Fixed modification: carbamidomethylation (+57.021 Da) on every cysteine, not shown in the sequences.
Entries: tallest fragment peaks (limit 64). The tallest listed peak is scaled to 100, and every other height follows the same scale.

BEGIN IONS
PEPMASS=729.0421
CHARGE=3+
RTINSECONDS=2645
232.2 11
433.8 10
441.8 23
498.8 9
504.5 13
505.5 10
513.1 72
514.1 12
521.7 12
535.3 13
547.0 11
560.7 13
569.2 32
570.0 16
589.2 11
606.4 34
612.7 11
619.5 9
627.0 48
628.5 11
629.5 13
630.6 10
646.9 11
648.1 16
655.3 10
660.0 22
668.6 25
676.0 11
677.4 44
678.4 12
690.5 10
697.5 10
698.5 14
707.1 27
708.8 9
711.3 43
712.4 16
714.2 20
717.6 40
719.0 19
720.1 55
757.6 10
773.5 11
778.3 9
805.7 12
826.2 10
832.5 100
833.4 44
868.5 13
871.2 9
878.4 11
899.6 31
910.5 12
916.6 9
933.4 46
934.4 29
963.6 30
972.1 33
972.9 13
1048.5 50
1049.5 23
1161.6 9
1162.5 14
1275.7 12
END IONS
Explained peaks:
232.2 a2
513.1 b9^2
535.3 y5
569.2 b10^2
606.4 y6
627.0 b11^2
655.3 b6-NH3
668.6 b12-H2O^2
676.0 y19^3
677.4 b12^2
707.1 y13^2
757.6 y14^2
773.5 b7
826.2 b15^2
832.5 y8
833.4 y8 isotope
871.2 y16^2
899.6 y17^2 or b16^2
910.5 b8
916.6 y9-NH3
933.4 y9
934.4 y9 isotope
963.6 y18^2
1048.5 y10
1049.5 y10 isotope
1161.6 y11
1275.7 y12
Sequences that fit: {"CVKGINTHNLDTPEAFAAAR": "99%"}
Modified residues: only the fixed ones; Error: +13.7 ppm; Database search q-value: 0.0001; Order not shown by the fragments: K3-G4, I5-N6, P13-E14, F16-R20

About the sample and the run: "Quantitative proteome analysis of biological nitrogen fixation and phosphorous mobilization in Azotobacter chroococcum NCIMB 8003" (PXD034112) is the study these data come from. Digest: trypsin. Instrument: Orbitrap Fusion; fragmentation: CID. Fragment masses are of low resolution, good to about 0.5 m/z.